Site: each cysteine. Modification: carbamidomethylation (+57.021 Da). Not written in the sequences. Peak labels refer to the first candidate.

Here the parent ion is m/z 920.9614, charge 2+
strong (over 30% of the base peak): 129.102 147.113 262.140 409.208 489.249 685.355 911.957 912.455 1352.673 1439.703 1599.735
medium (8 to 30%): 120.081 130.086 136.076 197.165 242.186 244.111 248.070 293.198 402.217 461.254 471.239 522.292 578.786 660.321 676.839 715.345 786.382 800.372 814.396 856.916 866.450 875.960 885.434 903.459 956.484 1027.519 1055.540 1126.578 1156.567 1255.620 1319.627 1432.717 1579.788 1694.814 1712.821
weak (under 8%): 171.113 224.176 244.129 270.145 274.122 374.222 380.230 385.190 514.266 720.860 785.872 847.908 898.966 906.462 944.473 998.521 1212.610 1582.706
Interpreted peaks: {"y1 +K": 147.113, "y2 +D": 262.140, "y3 +F": 409.208, "y4 +L": 522.292, "y5 +Y": 685.355, "y6 +E": 814.396, "y7 +A": 885.434, "y8 +L": 998.521, "y9 +G": 1055.540, "y10 +A": 1126.578, "y11 +E": 1255.620, "y12 +P": 1352.673, "y12^2": 676.839, "y13 +S": 1439.703, "y14 +C": 1599.735, "y14^2": 800.372, "y15 +I": 1712.821, "y15^2": 856.916, "b2 +KI": 242.186, "b3 +C": 402.217, "b4 +S": 489.249, "b6 +PE": 715.345, "b7 +A": 786.382, "b9 +GL": 956.484, "b10 +A": 1027.519, "b10^2": 514.266, "b11 +E": 1156.567, "b11^2": 578.786, "b12 +Y": 1319.627, "b12^2": 660.321, "b13 +L": 1432.717, "b14 +F": 1579.788, "b15 +D": 1694.814, "b15^2": 847.908, "y1-H2O": 129.102, "y1-NH3": 130.086, "y2-H2O": 244.129, "y14-NH3": 1582.706, "b2-H2O": 224.176, "b3-NH3": 385.190, "b4-H2O": 471.239, "a3": 374.222, "a4": 461.254, "prec-H2O^2": 911.957, "prec-NH3^2": 912.455, "internal GL": 171.113, "internal CS": 248.070, "internal IC": 274.122, "Imm-F": 120.081, "Imm-Y": 136.076}
Potential peptides: {"KICSPEAGLAEYLFDK": "99%"}
Mods: only the fixed ones; Chemical formula: C83H129N19O26S; Calculated monoisotopic mass: 1839.9077 Da; Cleavages seen: 15 of 15; Precursor neutral mass: 1839.908 Da; Order taken from the database: none

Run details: Sample details: run type: standard. Fragmentation method: HCD. The peptides are synthetic standards.